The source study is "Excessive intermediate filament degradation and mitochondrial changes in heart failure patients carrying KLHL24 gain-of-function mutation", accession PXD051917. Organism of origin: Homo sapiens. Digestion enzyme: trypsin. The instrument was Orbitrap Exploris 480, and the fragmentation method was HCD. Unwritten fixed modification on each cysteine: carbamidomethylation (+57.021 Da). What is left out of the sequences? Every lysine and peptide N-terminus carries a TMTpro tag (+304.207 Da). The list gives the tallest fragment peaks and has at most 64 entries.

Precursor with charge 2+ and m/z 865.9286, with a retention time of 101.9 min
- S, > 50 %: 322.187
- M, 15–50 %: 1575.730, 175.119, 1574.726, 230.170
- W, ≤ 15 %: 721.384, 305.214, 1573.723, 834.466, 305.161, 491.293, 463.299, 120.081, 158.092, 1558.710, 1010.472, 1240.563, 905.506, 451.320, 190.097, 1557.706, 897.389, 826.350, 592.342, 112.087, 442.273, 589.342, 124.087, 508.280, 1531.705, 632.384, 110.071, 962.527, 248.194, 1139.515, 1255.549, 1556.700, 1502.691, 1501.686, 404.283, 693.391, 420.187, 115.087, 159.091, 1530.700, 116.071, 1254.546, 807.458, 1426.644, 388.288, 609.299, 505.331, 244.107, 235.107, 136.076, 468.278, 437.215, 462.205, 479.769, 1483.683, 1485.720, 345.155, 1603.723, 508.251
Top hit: WTELAGCTADFR [0.99]
Molecular formula: C70[13C]7H116N18[15N]2O23S
Monoisotopic mass: 1729.8418 Da
Error: +0.5 ppm
Intensity explained: 59%
Protein match: Vesicular integral-membrane protein VIP36 (LMAN2, Q12907)
Protein's organism: Homo sapiens
Assigned peaks:
* 112.087 = imm(R-NH3)
* 120.081 = imm(F)
* 158.092 = y1-NH3
* 159.091 = imm(W)
* 175.119 = y1
* 305.161 = y2-NH3
* 305.214 = tag ion
* 322.187 = y2
* 420.187 = y3-NH3
* 437.215 = y3
* 463.299 = a1
* 491.293 = b1
* 508.251 = y4
* 592.342 = b2
* 609.299 = y5
* 693.391 = a3
* 721.384 = b3
* 826.350 = y7
* 834.466 = b4
* 897.389 = y8
* 905.506 = b5
* 962.527 = b6
* 1010.472 = y9
* 1139.515 = y10
* 1240.563 = y11